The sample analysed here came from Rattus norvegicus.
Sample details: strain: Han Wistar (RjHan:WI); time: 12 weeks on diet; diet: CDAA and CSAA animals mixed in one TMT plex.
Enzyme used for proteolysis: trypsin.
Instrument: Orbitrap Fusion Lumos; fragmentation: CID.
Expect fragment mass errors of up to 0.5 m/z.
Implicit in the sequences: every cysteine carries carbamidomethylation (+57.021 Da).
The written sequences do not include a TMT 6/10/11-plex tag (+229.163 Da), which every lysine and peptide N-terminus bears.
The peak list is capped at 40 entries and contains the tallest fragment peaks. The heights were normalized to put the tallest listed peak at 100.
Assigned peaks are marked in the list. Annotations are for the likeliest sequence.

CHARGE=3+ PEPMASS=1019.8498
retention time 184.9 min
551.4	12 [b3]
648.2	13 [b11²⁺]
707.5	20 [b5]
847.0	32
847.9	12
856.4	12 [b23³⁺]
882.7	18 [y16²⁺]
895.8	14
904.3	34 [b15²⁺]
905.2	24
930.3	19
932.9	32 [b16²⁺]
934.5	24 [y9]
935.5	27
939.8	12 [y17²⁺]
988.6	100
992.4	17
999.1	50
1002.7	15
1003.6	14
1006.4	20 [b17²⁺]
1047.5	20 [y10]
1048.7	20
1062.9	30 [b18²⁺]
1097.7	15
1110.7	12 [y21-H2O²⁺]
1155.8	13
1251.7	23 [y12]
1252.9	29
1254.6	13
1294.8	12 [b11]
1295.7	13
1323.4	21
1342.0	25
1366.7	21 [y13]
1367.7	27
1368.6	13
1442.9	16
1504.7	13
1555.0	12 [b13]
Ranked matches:
- ALHGVLTNSGDFLHDGFLSGAQVDMAR: highly likely
PTMs: only the fixed ones
Molecular formula: C131[13C]4H210N37[15N]O41S
Error: -2.1 ppm
Explained intensity: 38%
Bond coverage: 11 of 26
Order not fixed by the main ion series: A1-H3, G4-V5, L6-G10, F12-L13, S19-V23, D24-R27